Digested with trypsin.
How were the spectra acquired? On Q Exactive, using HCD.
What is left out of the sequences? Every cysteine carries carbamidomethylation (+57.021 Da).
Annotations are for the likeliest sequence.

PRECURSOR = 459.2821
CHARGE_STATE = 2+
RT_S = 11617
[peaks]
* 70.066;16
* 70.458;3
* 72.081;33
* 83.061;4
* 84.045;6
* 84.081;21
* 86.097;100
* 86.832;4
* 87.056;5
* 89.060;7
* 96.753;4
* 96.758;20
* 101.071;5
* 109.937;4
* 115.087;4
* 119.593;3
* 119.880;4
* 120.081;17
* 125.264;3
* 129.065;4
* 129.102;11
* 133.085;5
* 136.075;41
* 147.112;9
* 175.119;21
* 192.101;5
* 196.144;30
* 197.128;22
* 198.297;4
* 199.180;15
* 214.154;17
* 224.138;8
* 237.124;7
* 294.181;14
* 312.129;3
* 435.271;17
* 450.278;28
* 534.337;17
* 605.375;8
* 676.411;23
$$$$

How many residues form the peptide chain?
Length: 8 residues.

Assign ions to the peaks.
72.081: imm V
84.045: imm Q-NH3
86.097: imm L/I
101.071: a1
120.081: imm F
175.119: y1
214.154: a2
224.138: b2-H2O
435.271: y3
450.278: precursor-H2O++
534.337: y4
605.375: y5
676.411: y6

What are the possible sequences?
- QLAAVLFR	0.99

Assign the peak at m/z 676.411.
The ion y6 gives the peak at m/z 676.411; it corresponds to the last 6 residues (AAVLFR), charge 1+.

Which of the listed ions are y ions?
y1, y3, y4, y5 and y6.

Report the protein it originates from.
TOG domain-containing protein (TRIADDRAFT_51271, B3RI53, Trichoplax adhaerens), residues 55 to 62.